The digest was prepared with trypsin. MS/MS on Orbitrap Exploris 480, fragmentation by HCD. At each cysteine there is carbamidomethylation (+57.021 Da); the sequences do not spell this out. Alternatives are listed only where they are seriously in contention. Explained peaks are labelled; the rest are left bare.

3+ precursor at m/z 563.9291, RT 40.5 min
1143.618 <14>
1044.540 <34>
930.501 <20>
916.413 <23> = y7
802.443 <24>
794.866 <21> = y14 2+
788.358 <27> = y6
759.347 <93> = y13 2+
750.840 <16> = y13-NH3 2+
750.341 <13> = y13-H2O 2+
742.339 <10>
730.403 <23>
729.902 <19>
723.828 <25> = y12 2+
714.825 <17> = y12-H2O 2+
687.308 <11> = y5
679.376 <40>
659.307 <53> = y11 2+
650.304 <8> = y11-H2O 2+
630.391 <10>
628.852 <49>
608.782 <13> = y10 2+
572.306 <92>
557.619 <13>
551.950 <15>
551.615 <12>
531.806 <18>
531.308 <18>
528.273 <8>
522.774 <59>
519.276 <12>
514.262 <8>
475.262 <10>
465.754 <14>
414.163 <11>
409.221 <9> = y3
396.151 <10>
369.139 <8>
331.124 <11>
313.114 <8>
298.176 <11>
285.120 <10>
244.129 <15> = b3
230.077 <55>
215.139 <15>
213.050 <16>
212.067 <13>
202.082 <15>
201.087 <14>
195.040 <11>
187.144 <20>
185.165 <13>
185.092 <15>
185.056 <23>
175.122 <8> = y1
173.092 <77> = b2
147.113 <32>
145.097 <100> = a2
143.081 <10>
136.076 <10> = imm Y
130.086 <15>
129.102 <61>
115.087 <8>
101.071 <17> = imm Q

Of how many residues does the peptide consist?
Its length is 15 residues.

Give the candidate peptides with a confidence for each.
TAAETGDKQTDYSFR, probability 0.99

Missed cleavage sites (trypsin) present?
The number of missed sites is 1: after K8.

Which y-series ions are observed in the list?
y1, y3, y5, y6, y7, y10, y11, y12, y13 and y14.

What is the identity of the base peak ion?
The ion a2 gives the peak at m/z 145.097; it corresponds to the first 2 residues (TA), charge 1+, minus CO.